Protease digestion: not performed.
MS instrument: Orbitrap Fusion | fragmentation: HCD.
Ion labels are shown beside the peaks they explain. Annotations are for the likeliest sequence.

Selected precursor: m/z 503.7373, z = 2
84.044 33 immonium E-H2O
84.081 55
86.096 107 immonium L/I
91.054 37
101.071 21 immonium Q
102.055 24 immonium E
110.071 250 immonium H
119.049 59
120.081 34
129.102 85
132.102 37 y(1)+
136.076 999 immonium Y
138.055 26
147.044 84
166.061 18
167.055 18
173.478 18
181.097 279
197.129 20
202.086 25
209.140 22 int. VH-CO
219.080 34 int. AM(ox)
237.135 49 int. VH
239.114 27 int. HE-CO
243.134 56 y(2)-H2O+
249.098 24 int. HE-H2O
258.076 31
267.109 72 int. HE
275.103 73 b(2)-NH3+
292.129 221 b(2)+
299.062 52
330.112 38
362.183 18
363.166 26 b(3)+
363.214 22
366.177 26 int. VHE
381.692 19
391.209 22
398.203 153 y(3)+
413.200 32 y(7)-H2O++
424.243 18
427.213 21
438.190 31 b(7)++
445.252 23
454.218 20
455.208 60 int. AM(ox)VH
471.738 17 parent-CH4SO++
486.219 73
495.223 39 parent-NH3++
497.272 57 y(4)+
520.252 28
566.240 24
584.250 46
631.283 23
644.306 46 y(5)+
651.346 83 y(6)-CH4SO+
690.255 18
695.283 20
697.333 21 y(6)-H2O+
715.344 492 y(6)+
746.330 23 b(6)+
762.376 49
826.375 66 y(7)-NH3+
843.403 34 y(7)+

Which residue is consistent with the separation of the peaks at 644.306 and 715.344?
The gap amounts to 71.038; the matching residue is alanine (A) at residue mass 71.037.

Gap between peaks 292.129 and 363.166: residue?
It works out to 71.037, which fits alanine (A) (residue mass 71.037).

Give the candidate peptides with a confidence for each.
#1 YQAM(ox)VHEL | confident, 99%

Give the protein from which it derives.
Vacuolar protein sorting-associated protein 45 (VPS45, Q9NRW7), residues 232 to 239.

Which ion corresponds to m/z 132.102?
The annotation at m/z 132.102 is y(1)+, which stands for the last residue (L), charge 1+.

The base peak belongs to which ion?
The peak at m/z 136.076 belongs to immonium Y, i.e. the immonium ion of tyrosine.

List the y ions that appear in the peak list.
y1, y3, y4, y5, y6 and y7.